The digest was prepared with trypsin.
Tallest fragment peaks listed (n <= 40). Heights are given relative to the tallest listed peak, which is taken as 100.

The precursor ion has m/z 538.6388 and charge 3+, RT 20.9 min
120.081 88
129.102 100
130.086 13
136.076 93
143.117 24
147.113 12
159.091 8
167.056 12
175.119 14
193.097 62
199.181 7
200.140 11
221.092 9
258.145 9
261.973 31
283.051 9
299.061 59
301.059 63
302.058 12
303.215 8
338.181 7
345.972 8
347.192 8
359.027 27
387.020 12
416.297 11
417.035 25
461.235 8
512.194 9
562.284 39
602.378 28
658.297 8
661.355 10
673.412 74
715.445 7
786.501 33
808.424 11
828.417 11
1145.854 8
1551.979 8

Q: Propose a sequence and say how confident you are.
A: AKEGLDDVIAWIKR
Posterior probability: 99%

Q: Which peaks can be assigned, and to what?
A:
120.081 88 unknown
129.102 100 unknown
130.086 13 unknown
136.076 93 unknown
143.117 24 unknown
147.113 12 unknown
159.091 8 immonium W
167.056 12 unknown
175.119 14 y1
193.097 62 unknown
199.181 7 unknown
200.140 11 b2
221.092 9 unknown
258.145 9 unknown
261.973 31 unknown
283.051 9 unknown
299.061 59 unknown
301.059 63 unknown
302.058 12 unknown
303.215 8 y2
338.181 7 unknown
345.972 8 unknown
347.192 8 unknown
359.027 27 unknown
387.020 12 unknown
416.297 11 y3
417.035 25 unknown
461.235 8 unknown
512.194 9 unknown
562.284 39 unknown
602.378 28 y4
658.297 8 unknown
661.355 10 unknown
673.412 74 y5
715.445 7 unknown
786.501 33 y6
808.424 11 unknown
828.417 11 b8
1145.854 8 unknown
1551.979 8 unknown

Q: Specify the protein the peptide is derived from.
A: Urease accessory protein UreG (ureG, Q09066, Helicobacter pylori), residues 180 to 193.

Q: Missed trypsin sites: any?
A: 2 found, after K2 and K13.

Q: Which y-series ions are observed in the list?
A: y1, y2, y3, y4, y5 and y6.